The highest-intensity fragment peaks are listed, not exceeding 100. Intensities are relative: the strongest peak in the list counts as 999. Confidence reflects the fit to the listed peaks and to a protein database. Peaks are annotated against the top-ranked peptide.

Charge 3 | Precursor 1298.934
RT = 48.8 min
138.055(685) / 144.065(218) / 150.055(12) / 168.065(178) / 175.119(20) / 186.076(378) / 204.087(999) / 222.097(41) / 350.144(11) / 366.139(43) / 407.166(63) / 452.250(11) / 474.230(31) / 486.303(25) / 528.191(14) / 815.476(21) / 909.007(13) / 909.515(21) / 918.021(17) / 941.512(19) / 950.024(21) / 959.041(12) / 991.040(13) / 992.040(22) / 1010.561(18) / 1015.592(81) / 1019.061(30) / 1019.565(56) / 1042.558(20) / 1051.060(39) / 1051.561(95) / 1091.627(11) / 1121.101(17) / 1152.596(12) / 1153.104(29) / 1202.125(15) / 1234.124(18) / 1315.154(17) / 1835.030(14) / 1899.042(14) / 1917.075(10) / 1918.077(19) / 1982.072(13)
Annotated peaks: no ion series assigned
Sequences that fit: no reliable match

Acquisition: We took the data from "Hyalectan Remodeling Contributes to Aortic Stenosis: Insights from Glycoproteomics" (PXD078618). Sample: Homo sapiens. Sample conditions: material: aortic valve leaflet; extract: guanidine HCl extract, glycopeptide enriched (HILIC-Z); multiplexed groups: control valve, noncalcified and calcified regions of diseased valve, pooled reference. Proteolysis was carried out with trypsin. Setup: Orbitrap Ascend, HCD.